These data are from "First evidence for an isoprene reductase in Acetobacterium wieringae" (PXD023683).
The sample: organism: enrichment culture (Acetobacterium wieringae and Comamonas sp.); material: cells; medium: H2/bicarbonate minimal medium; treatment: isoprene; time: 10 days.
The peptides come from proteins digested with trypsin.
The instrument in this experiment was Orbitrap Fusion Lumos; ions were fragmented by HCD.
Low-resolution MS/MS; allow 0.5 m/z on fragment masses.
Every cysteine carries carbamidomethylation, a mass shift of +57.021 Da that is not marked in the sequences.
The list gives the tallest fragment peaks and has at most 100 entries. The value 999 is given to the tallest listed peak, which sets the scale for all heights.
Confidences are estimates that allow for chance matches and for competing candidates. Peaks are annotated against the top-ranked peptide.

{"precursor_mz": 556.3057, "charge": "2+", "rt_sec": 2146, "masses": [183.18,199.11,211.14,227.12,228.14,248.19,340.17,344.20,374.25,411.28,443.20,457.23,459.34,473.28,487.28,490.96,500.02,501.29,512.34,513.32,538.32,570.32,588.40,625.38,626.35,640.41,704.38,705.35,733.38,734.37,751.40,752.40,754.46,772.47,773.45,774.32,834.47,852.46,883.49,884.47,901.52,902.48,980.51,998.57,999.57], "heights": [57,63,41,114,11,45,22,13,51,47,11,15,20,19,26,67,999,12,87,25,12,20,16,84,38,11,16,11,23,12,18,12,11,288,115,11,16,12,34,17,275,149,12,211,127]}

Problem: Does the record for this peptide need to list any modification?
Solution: No, nothing to report.

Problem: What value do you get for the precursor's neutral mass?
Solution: Taking the proton mass 1.00728 off the m/z and then multiplying by 2 gives 1110.597 Da.

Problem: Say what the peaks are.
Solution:
  248.19 y2
  411.28 y3
  512.34 y4
  625.38 y5
  772.47 y6
  901.52 y7
  998.57 y8
  500.02 y8^2
  211.14 b2
  340.17 b3
  487.28 b4
  883.49 y7-18
  490.96 y8-18^2
  183.18 a2
  513.32 y4 13C
  626.35 y5 13C
  773.45 y6 13C
  902.48 y7 13C
  999.57 y8 13C

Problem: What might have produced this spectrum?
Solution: LPEFLTYTK (near certain)

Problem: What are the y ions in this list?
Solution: y2, y3, y4, y5, y6, y7 and y8.

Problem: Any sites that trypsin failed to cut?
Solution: Missed sites: 0.

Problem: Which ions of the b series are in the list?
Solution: b2, b3 and b4.